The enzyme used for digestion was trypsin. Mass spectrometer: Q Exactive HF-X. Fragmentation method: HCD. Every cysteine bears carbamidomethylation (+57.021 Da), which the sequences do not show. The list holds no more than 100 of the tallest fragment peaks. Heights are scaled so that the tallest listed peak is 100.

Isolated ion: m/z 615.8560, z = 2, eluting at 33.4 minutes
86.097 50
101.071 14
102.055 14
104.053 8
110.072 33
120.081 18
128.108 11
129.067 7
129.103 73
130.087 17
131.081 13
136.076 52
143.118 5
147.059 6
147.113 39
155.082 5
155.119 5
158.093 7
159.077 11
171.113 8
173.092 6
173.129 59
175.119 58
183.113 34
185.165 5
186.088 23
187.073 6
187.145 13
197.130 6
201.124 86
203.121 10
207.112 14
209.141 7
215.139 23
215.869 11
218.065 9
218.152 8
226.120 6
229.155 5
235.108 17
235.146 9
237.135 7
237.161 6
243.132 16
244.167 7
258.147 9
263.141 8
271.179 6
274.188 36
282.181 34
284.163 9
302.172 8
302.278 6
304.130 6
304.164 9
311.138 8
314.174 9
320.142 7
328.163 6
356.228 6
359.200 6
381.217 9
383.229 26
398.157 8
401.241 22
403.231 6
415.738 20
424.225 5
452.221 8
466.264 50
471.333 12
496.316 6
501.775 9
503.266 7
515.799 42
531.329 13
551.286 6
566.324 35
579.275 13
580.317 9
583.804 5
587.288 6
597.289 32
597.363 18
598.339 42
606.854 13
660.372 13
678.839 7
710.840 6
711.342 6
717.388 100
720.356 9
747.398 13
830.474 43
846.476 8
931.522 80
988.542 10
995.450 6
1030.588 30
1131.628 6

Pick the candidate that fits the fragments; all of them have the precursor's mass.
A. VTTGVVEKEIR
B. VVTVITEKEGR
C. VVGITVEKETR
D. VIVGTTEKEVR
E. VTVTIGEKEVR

Candidate E.

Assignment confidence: near certain
Peak identities:
- 175.119: y1
- 274.188: y2
- 403.231: y3
- 531.329: y4
- 660.372: y5
- 717.388: y6
- 359.200: y6^2
- 830.474: y7
- 415.738: y7^2
- 931.522: y8
- 466.264: y8^2
- 1030.588: y9
- 515.799: y9^2
- 1131.628: y10
- 566.324: y10^2
- 201.124: b2
- 401.241: b4
- 158.093: y1-NH3
- 183.113: b2-H2O
- 282.181: b3-H2O
- 383.229: b4-H2O
- 496.316: b5-H2O
- 173.129: a2
- 606.854: parent-H2O^2
- 143.118: IG-CO internal
- 159.077: GE-CO internal
- 171.113: IG internal
- 187.073: GE internal
- 187.145: TI-CO internal
- 197.130: TI-H2O internal
- 215.139: TI internal
- 258.147: EK internal
- 284.163: TVT-H2O internal
- 302.172: TVT internal
- 86.097: immonium L/I
- 102.055: immonium E